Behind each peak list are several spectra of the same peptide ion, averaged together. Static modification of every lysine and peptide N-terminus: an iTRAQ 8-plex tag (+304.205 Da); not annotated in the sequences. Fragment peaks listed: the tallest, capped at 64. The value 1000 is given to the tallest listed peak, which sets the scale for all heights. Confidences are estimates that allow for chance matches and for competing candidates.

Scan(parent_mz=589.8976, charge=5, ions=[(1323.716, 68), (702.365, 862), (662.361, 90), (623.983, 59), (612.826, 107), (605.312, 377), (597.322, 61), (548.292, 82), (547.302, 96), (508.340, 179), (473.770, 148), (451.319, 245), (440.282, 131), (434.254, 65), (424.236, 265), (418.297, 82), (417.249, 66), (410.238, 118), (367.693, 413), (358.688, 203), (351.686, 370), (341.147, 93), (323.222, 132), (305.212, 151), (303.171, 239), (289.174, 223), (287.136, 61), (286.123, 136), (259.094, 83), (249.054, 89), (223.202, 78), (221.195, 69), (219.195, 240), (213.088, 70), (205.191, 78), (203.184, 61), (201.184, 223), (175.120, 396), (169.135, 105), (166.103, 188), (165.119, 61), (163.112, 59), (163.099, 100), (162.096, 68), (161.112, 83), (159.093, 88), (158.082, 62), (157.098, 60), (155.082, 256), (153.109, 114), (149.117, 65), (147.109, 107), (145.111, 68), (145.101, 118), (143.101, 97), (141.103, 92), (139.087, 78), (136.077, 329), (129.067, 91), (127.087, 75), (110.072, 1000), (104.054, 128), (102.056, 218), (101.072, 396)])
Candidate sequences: {"HYEIVFMVHPDQSEQVPGMIER": "firm, 99%"}
Modifications: only the fixed ones
Chemical formula: C124[13C]7H201N34[15N]O38S2
Monoisotopic mass: 2944.4518 Da
Explained intensity: 63%
Stretches of unproven order: H1-Y2, H9-V16, I20-E21
What each peak is: {"175.120": "y1 +R", "417.249": "y3 +IE", "548.292": "y4 +M", "605.312": "y5 +G", "702.365": "y6 +P", "351.686": "y6^2", "303.171": "b2^2 +HY", "367.693": "b3^2 +E", "424.236": "b4^2 +I", "473.770": "b5^2 +V", "547.302": "b6^2 +F", "612.826": "b7^2 +M", "1323.716": "b8 +V", "662.361": "b8^2", "287.136": "y2-NH3", "358.688": "b3-H2O^2", "127.087": "PG-CO internal", "155.082": "PG internal", "213.088": "PD internal", "286.123": "PGM internal", "341.147": "PDQ internal", "101.072": "imm Q", "102.056": "imm E", "104.054": "imm M", "110.072": "imm H", "136.077": "imm Y", "305.212": "tag ion"}

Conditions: organism=Escherichia coli. The fragmentation method was HCD.